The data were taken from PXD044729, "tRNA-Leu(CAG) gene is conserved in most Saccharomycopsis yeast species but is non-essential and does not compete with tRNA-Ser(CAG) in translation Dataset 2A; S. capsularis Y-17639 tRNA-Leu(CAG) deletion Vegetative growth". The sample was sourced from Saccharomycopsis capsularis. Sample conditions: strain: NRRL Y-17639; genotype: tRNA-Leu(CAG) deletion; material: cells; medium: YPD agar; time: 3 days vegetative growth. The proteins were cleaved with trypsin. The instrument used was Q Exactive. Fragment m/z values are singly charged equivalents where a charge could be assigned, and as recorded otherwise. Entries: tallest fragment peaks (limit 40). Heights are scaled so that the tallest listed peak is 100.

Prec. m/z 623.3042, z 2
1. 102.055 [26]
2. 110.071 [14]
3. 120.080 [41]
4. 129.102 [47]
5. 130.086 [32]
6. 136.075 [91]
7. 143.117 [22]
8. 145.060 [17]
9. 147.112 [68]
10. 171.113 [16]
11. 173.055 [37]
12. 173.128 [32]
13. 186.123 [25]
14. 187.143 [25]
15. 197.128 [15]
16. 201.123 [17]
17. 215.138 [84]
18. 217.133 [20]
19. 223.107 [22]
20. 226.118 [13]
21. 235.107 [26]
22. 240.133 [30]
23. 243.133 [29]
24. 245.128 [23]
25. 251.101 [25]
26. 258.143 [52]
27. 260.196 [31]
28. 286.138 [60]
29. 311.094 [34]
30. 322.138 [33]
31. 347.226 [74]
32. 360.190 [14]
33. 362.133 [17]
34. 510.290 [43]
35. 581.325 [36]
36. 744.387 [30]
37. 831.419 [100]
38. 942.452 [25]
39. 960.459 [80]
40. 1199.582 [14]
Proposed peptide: N[Deamidated]GLESYAYSLK
Confidence in the match: secure
Monoisotopic mass: 1244.5925 Da
Precursor mass error: +1.1 ppm
Matched intensity: 80%
Bond coverage: 9 of 10
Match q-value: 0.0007
Source protein: Heat shock protein 70 (DASC09_056250, A0AAV5QUU3)
Residues: 542-552
Marked peaks:
102.055 → imm. E
129.102 → y1-H2O
130.086 → y1-NH3
136.075 → imm. Y
143.117 → GL-CO internal
145.060 → a2
147.112 → y1
171.113 → GL internal
173.055 → b2
173.128 → SL-CO internal
201.123 → SL internal
215.138 → LE-CO internal
223.107 → SY-CO internal
235.107 → YA internal
243.133 → LE internal
251.101 → SY internal
258.143 → a3
260.196 → y2
286.138 → b3
322.138 → SYA internal
347.226 → y3
510.290 → y4
581.325 → y5
744.387 → y6
831.419 → y7
942.452 → y8-H2O
960.459 → y8